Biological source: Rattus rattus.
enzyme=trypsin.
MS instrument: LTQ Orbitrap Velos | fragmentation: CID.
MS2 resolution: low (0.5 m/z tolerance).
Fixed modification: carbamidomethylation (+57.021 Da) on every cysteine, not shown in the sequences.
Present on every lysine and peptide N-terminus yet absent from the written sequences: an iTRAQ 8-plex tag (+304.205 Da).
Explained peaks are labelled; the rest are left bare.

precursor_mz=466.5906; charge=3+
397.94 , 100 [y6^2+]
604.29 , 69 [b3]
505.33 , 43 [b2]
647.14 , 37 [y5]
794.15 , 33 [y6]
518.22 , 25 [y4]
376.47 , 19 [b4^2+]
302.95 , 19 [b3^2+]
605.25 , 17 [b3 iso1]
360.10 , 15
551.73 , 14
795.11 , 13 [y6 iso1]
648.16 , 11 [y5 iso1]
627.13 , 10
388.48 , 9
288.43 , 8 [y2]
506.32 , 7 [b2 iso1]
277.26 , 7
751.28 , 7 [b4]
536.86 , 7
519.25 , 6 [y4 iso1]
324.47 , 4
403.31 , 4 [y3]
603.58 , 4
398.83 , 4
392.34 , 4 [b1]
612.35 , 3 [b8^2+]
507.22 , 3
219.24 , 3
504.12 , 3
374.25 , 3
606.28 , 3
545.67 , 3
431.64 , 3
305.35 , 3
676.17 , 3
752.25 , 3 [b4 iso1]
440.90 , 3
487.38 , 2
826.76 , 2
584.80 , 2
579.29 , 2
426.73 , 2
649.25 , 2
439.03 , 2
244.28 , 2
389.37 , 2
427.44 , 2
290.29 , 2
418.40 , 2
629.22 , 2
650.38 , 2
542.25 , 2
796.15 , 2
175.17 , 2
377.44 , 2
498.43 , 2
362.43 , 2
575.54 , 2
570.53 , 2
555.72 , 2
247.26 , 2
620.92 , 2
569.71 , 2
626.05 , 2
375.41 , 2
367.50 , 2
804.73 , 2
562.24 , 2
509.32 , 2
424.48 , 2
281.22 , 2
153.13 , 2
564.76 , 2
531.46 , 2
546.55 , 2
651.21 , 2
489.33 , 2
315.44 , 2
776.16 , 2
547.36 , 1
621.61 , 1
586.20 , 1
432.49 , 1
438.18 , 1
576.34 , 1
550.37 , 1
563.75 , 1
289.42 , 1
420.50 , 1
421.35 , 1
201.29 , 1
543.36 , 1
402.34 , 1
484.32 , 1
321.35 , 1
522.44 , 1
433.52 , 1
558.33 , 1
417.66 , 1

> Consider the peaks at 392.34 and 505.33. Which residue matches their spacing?
Observed 112.99, residue mass 113.08, matched to leucine or isoleucine (L/I).

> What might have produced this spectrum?
SLVFEDDLR
Reliability: very high
Lower-ranked matches: -

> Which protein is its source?
procollagen galactosyltransferase (Colgalt1, A6K9X0, Rattus norvegicus), residues 426 to 434.

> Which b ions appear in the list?
b1, b2, b3, b4 and b8.

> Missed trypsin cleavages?
No site was missed.

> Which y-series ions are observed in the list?
y2, y3, y4, y5 and y6.